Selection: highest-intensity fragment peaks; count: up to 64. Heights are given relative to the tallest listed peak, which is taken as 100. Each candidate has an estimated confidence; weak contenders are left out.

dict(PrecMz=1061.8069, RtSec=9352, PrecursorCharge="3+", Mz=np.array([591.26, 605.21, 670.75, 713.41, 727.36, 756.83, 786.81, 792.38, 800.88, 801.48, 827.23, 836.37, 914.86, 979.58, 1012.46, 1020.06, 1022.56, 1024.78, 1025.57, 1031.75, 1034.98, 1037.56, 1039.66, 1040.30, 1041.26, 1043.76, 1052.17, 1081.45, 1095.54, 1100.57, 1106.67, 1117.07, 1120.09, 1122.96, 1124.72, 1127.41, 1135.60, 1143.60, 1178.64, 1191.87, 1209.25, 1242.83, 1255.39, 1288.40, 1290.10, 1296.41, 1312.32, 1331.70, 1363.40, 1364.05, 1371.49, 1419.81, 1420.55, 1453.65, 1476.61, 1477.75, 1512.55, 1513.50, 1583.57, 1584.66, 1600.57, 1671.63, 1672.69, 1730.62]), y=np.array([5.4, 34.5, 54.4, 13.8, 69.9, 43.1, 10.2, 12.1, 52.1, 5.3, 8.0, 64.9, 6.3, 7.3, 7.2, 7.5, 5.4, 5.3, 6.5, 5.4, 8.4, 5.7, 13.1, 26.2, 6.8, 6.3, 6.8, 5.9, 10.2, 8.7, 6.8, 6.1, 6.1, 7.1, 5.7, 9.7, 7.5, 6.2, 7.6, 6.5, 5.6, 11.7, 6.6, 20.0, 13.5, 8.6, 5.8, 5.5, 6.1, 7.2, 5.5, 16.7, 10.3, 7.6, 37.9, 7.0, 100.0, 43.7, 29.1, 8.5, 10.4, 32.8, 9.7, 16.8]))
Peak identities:
* 605.21 = y5
* 1095.54 = y10
* 1255.39 = y11
* 1512.55 = y13
* 756.83 = y13(2+)
* 1583.57 = y14
* 792.38 = y14(2+)
* 1730.62 = y15
* 1081.45 = b6
* 670.75 = b8(2+)
* 1453.65 = b9
* 727.36 = b9(2+)
* 1600.57 = b10
* 800.88 = b10(2+)
* 1671.63 = b11
* 836.37 = b11(2+)
* 1290.10 = b19(2+)
* 1363.40 = b20(2+)
* 1419.81 = b21(2+)
* 1476.61 = b22(2+)
* 1513.50 = y13 M+1
* 1584.66 = y14 M+1
* 1672.69 = b11 M+1
Possible sequences:
  (tmt)-YC(cam)EHDFQMLFAPC(cam)C(cam)GSC(cam)GEFIIGR (fairly confident, 90%)
Calculated mass: 3182.3744 Da | Intensity explained: 67% | Source protein: LIM and senescent cell antigen-like-containing domain protein 2 (LIMS2, Q7Z4I7) | Taxon: Homo sapiens

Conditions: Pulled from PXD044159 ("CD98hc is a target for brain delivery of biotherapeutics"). Sample organism: Homo sapiens. Digestion was done with trypsin. Acquired on Orbitrap Fusion with CID. Fragment tolerance: 0.5 m/z.